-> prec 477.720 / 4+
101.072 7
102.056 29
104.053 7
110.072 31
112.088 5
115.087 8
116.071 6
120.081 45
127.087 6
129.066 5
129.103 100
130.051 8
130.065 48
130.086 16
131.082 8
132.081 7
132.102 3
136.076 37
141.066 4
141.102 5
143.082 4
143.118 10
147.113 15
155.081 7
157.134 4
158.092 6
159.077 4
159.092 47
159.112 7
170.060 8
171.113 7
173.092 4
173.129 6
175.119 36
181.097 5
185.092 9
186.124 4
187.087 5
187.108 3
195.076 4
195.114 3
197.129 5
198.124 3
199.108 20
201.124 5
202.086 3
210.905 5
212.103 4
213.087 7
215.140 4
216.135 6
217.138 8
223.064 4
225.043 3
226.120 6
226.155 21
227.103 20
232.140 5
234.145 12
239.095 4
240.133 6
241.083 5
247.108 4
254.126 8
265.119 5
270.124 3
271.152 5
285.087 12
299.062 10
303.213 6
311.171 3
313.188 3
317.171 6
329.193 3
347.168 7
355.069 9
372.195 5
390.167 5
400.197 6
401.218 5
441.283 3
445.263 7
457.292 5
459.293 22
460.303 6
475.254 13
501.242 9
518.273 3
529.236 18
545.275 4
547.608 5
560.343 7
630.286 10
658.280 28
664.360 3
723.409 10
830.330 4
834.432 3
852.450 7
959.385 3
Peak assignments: 147.113 y1; 234.145 y2; 459.293 y4; 560.343 y5; 723.409 y6; 852.450 y7; 475.254 y8++; 317.171 y8+++; 271.152 b2; 400.197 b3; 529.236 b4; 265.119 b4++; 658.280 b5; 959.385 b7; 129.103 y1-H2O; 130.086 y1-NH3; 216.135 y2-H2O; 441.283 y4-H2O; 834.432 y7-H2O; 254.126 b2-NH3; 372.195 a3; 501.242 a4; 630.286 a5; 313.188 internal PKS; 390.167 internal PEY; 102.056 imm E; 112.088 imm R-NH3; 136.076 imm Y; 159.092 imm W
Hits:
1) NREEEWDPEYTPKSK [0.90]
Molecular formula: C83H122N22O30
Calculated monoisotopic mass: 1906.8697 Da
Explained intensity: 44%
Backbone bonds with an ion: 11 of 14
From protein: Thyroid hormone receptor-associated protein 3 (THRAP3, Q9Y2W1)
Measured neutral mass: 1906.851 Da

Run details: Organism of origin: Homo sapiens. Conditions of this sample: material: peripheral blood mononuclear cells; treatment: untreated control; extract: nuclear proteins; method: Q Exactive LC-MS/MS. The digesting enzyme was trypsin. Precursors were fragmented using HCD.